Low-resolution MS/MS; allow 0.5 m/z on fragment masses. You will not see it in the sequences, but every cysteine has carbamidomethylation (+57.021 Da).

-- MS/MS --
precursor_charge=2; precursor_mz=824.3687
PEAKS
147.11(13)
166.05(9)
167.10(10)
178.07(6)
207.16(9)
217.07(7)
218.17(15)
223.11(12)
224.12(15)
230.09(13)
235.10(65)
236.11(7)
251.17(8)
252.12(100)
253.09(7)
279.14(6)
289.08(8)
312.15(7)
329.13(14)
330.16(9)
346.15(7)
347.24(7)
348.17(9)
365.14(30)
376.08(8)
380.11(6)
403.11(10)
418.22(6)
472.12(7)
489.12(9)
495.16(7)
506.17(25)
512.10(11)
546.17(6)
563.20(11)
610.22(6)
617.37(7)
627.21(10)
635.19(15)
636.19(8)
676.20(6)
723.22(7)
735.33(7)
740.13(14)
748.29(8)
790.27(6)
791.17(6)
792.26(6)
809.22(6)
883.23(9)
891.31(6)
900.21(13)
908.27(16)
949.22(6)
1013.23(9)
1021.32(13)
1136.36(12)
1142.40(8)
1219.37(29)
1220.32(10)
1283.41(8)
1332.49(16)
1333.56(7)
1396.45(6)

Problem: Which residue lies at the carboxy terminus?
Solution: The residue is lysine (K).

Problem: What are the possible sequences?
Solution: NHIM[Oxidation]DLCIECQAK
Certainty: very strong
Close rivals: none

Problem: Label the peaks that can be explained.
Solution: 147.11 = y1, 218.17 = y2, 224.12 = a2, 235.10 = b2-NH3, 252.12 = b2, 329.13 = y3-NH3, 346.15 = y3, 348.17 = b3-NH3, 365.14 = b3, 489.12 = y4-NH3, 495.16 = b4-NH3, 506.17 = y4, 512.10 = b4, 610.22 = b5-NH3, 617.37 = y5-H2O, 627.21 = b5, 635.19 = y5, 636.19 = y5 isotope, 723.22 = b6-NH3, 740.13 = b6, 748.29 = y6, 883.23 = b7-NH3, 891.31 = y7-NH3, 900.21 = b7, 908.27 = y7, 1013.23 = b8, 1021.32 = y8, 1136.36 = y9, 1142.40 = b9, 1283.41 = y10, 1396.45 = y11

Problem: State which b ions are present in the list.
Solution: b2, b3, b4, b5, b6, b7, b8 and b9.